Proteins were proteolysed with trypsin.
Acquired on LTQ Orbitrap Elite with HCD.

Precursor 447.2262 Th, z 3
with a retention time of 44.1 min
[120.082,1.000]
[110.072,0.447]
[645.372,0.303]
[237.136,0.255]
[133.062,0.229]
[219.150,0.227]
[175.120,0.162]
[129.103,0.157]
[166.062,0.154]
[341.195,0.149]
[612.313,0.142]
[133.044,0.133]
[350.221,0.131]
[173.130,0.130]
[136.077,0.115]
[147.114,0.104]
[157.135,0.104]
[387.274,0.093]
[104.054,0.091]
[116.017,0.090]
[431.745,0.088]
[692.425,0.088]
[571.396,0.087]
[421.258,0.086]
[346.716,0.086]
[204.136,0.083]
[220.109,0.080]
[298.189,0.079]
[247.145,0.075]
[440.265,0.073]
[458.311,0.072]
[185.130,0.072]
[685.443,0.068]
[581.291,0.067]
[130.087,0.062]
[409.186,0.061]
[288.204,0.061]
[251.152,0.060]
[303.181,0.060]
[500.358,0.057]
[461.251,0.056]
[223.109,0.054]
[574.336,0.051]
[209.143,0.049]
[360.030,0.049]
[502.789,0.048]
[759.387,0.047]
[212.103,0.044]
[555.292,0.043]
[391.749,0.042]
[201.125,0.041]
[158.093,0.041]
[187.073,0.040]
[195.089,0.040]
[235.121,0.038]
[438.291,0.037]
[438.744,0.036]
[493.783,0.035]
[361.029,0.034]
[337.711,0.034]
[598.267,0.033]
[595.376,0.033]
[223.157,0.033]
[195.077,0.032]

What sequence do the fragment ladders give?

For precursor m/z 447.2262 and charge 3+: neutral mass 1338.657 Da.

The y-ion series, read from the C-terminus, with a start of 19.018 (water plus a proton):
y1 147.114: +128.096 = K
y2 204.136: +57.022 = G
y3 341.195: +137.059 = H
y4 440.265: +99.070 = V
y5 555.292: +115.027 = D
y6 612.313: +57.021 = G
y7 759.387: +147.074 = F
Final y -> MH+: 580.28 = a gap that this step does not resolve

b series, N-terminal end first, starting from the mass of a proton (1.007):
b2 237.136: +236.129 = a gap that could be H + V
b3 350.221: +113.085 = L/I
b4 421.258: +71.037 = A
b5 581.291: +160.033 = C(+57.02)

Together the steps give [236.129]LAC(cam)FGDVHGK, with each open stretch written as its mass. Leu and Ile weigh the same, so both are written L.

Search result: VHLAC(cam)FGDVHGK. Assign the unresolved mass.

- VH: calculated 236.127, observed 236.129
The whole peptide comes to 1338.650 Da, against 1338.657 measured.

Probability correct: 99%
Annotated peaks: {"imm(H)": 110.072, "imm(F)": 120.082, "y1-18": 129.103, "y1-17": 130.087, "imm(C(cam))": 133.044, "y1": 147.114, "LA-28 internal": 157.135, "LA internal": 185.130, "HG internal": 195.089, "y2": 204.136, "a2": 209.143, "HL-28 internal": 223.157, "b2": 237.136, "HL internal": 251.152, "y3": 341.195, "b3": 350.221, "GDVH internal": 409.186, "b4": 421.258, "y4": 440.265, "y5": 555.292, "b5": 581.291, "y6": 612.313, "y7": 759.387}